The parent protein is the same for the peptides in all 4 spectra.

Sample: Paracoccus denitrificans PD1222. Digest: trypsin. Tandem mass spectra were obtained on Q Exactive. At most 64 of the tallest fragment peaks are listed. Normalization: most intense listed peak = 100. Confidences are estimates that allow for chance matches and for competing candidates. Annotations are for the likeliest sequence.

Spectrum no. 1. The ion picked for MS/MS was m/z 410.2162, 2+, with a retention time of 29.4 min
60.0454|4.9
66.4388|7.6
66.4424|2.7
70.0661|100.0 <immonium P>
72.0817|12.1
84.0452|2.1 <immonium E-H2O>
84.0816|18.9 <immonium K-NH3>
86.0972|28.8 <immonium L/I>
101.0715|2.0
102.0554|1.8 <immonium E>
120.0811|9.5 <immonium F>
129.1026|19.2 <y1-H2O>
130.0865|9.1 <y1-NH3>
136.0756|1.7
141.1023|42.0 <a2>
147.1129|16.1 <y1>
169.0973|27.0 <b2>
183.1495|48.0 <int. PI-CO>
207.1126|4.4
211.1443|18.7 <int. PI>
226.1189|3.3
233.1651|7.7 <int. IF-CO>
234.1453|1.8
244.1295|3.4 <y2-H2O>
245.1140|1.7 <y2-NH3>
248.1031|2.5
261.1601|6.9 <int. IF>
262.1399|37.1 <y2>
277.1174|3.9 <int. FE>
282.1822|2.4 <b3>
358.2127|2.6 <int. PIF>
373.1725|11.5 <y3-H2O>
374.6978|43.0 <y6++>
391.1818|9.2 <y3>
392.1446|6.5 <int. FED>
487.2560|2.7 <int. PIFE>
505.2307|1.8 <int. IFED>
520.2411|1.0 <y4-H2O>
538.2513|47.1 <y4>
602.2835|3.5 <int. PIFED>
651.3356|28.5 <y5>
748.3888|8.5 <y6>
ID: APIFEDK [firm]

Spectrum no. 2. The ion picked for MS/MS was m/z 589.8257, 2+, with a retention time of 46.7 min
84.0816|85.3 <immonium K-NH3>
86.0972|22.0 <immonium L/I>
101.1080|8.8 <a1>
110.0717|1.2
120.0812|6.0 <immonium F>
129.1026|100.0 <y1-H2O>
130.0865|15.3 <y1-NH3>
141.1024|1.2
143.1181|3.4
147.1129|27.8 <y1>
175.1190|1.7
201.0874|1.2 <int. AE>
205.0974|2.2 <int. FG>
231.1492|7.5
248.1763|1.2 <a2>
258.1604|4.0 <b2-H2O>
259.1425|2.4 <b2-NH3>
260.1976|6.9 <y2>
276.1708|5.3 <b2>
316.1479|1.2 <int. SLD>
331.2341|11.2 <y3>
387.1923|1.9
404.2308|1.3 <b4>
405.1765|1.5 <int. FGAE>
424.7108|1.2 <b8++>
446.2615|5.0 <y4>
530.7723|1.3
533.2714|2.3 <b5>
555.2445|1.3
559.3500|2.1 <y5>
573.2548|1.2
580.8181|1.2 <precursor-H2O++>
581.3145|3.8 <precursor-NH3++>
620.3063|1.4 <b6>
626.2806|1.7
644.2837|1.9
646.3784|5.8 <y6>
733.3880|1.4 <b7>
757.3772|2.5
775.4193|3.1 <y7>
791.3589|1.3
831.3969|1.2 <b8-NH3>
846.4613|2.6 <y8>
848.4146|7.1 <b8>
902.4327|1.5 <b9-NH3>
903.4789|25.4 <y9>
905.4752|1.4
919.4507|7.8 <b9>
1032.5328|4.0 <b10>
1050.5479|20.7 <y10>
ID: KFGAESLDALK [firm]

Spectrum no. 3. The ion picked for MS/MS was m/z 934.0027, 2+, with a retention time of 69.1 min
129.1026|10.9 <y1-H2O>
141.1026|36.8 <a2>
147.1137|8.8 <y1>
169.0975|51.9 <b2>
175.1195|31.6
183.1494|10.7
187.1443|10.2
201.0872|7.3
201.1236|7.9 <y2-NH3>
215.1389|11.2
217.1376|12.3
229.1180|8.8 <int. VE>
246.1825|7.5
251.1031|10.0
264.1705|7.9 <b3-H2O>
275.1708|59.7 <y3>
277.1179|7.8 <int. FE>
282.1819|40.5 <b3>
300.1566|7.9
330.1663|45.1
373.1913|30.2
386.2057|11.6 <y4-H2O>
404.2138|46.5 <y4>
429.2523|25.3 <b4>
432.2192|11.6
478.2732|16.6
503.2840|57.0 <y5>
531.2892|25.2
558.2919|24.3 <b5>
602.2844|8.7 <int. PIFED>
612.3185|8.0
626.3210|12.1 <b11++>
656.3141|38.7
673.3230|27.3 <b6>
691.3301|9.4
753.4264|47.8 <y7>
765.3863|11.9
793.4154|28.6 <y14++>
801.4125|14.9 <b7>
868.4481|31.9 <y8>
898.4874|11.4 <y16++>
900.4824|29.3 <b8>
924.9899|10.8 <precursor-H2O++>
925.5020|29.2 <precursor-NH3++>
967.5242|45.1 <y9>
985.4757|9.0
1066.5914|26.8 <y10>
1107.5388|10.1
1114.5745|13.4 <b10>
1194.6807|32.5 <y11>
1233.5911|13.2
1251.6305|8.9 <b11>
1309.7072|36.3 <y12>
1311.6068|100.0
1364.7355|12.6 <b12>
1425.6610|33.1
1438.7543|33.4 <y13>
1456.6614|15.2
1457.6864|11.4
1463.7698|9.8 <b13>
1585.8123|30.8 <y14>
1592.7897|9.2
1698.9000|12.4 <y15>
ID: APIFEDKVVDHIVEGAK [firm]

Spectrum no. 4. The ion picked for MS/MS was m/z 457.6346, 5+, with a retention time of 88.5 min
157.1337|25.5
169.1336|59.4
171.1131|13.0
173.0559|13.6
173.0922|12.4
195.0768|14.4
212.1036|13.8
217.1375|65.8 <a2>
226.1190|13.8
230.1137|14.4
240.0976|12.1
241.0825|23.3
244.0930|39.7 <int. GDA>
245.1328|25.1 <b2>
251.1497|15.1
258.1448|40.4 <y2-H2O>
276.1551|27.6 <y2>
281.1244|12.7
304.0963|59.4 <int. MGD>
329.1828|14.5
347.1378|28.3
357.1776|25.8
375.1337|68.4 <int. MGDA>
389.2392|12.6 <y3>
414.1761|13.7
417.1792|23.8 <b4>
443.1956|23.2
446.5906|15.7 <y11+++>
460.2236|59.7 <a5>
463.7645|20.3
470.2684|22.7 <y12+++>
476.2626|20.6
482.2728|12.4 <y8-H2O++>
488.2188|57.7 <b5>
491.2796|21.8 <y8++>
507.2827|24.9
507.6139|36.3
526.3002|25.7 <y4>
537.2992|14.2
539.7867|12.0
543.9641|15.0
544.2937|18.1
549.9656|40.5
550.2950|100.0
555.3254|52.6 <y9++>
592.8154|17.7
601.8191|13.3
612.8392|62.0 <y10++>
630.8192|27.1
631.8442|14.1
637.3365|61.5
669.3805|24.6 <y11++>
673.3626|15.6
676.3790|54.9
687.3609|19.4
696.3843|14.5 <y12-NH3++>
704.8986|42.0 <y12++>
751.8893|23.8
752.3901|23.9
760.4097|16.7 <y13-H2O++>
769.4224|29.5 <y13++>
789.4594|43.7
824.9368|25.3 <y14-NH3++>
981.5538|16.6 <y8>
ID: IMGDAMQEAIDKALRDHLEK [firm]

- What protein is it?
  Trigger factor (tig, A1B0F4).

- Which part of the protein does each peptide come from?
  IMGDAMQEAIDKALRDHLEK (62-81), KFGAESLDALK (260-270), APIFEDK (407-413), APIFEDKVVDHIVEGAK (407-423).

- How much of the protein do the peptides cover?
  48 of 444 residues, which is 11%.